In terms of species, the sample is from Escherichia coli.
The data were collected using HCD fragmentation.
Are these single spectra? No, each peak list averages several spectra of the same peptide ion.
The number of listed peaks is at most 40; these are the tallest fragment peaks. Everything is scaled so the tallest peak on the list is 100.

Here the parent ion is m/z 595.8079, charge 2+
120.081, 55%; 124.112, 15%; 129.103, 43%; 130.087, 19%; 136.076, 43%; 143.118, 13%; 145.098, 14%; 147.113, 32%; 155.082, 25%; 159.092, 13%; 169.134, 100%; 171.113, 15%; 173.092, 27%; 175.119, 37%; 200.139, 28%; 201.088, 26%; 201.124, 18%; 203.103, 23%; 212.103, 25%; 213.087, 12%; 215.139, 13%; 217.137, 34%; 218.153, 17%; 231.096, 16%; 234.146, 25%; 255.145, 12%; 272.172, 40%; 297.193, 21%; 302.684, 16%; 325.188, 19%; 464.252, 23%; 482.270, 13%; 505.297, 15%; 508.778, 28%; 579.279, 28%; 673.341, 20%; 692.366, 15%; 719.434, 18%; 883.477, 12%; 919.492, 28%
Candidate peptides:
1. SSPGGLLN[Deamidated]MVSK: secure, 99%
PTMs: deamidation on N8 | Formula: C50H87N13O18S | Matched intensity: 24% | Bond coverage: 7 of 11 | Protein: Ferrichrome outer membrane transporter/phage receptor (fhuA, P06971) | Residues: 176-187
Annotated peaks: y1-H2O at 129.103, y1-NH3 at 130.087, y1 at 147.113, y2 at 234.146, y4 at 464.252, y10²⁺ at 508.778, y5 at 579.279, y6 at 692.366, y9 at 919.492